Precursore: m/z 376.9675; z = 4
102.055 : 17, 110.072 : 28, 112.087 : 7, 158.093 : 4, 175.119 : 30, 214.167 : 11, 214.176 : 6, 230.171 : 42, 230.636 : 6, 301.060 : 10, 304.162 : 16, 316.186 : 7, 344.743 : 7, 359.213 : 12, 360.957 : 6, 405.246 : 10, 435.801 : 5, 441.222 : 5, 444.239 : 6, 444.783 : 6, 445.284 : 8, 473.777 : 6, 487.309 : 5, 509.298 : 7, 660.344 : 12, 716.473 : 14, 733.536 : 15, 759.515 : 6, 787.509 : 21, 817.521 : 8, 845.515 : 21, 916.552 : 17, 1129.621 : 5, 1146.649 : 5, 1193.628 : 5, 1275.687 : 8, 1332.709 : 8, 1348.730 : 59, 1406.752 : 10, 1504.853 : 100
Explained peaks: 102.06 (imm(E)) | 112.09 (imm(R-NH3)) | 158.09 (y1-NH3) | 175.12 (y1) | 230.17 (intact tag) | 230.64 (y3++) | 304.16 (y2) | 359.21 (b1) | 660.34 (y5) | 716.47 (b2) | 817.52 (a3) | 845.52 (b3) | 916.55 (b4) | 1129.62 (y7-NH3) | 1146.65 (y7) | 1504.85 (prec)
Match: (tmt)-EK(tmt)EAERER
Estimated probability: 99%
Mods: a TMT 6/10/11-plex tag on the N-terminus and a TMT 6/10/11-plex tag on K2; Calculated mass: 1503.8411 Da; Precursor error: -0.1 ppm; Explained intensity: 55%; Protein match: Apoptotic chromatin condensation inducer in the nucleus (ACIN1, Q9UKV3); Location: 1264-1271; Taxon: Homo sapiens; Order taken from the database: none

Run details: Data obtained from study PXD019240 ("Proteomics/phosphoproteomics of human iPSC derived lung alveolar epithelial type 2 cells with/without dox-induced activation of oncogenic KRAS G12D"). Species: Homo sapiens. Experimental condition: strain: iPSC line with NKX2-1 GFP and SFTPC tdTomato reporters; material: iPSC-derived alveolar epithelial type 2 cells; genotype: doxycycline-inducible KRAS G12D in AAVS1; extract: whole proteome; tmt mix: doxycycline vs vehicle. The sample was digested using trypsin. Instrument for these spectra: Q Exactive HF-X. Where isotope peaks gave a fragment's charge, it was converted to its singly charged m/z.